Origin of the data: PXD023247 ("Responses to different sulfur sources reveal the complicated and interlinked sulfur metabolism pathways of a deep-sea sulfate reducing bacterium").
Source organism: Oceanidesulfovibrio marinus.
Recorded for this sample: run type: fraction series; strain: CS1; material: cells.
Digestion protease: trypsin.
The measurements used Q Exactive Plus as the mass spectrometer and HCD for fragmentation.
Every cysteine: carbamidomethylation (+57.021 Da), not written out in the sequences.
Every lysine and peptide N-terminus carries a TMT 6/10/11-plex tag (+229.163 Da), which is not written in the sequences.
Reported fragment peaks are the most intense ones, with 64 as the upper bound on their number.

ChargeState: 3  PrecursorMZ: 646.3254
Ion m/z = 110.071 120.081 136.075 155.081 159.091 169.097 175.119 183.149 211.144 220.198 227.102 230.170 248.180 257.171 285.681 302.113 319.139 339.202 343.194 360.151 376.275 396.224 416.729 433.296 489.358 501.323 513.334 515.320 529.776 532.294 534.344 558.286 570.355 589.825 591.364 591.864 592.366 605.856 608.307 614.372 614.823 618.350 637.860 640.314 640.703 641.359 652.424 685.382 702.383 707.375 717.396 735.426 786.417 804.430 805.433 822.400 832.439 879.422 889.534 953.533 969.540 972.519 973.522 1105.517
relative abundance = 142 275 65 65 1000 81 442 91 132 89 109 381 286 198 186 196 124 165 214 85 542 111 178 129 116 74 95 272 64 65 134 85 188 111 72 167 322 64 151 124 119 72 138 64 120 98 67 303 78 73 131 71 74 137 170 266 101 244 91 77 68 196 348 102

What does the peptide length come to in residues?
It has 13 residues.

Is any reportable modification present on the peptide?
Modifications to report: none.

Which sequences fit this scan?
FACVDGPEFDGHK (prob. 99%)

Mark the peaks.
y1 376.28, y2 513.33, y2++ 257.17, y3 570.36, y3++ 285.68, y4 685.38, y4++ 343.19, y5++ 416.73, y7++ 529.78, y8++ 558.29, b3 608.31, b4 707.38, b5 822.40, b6 879.42, b8 1105.52, immonium H 110.07, immonium F 120.08, whole tag 230.17

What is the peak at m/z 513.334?
The ion observed at m/z 513.334 is y2. It represents the last 2 residues (HK), charge 1+.

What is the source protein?
NADPH-dependent glutamate synthase (gltA, A0ABX6NG49), residues 237 to 249.

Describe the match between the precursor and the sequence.
Error -0.6 ppm vs. calculated m/z 646.3258.